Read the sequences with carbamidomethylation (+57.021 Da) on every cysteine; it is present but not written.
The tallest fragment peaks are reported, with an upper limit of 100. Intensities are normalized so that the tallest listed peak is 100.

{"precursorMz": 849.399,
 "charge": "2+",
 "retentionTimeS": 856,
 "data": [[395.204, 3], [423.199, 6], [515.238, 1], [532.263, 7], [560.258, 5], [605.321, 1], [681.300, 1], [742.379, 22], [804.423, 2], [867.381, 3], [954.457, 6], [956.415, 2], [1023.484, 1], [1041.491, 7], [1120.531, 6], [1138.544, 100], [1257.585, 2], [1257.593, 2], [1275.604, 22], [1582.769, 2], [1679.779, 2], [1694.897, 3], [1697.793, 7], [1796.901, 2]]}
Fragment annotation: 605.321 y4, 742.379 y5 +H, 954.457 y7 +PD, 1041.491 y8 +S, 1138.544 y9 +P, 1275.604 y10 +H, 1582.769 y13 +GLH, 423.199 b4, 560.258 b5 +H, 956.415 b9, 1023.484 y8-18, 1120.531 y9-18, 1257.593 y10-18, 395.204 a4, 532.263 a5, 1697.793 prec, 681.300 internal-PSPDHF
Top candidate: N[Deamidated]GLHHPSPDHFWPR (very high, 98%)
PTMs: deamidation on N1
Chemical formula: C78H104N24O20
Share of listed intensity explained: 93%
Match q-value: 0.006
Protein: Exostosin-1 (EXT1, Q16394)
Location: 44-57
Species: Homo sapiens

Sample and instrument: Sample source (organism): Homo sapiens. The sample: strain: FreeStyle 293-F; material: purified recombinant protein complex (EXT1-EXT2); genotype: co-expression of N-terminally truncated EXT1 and EXT2 (His-tagged, secreted); extract: in-gel trypsin digest. The protease used was trypsin. Instrument for these spectra: Q Exactive.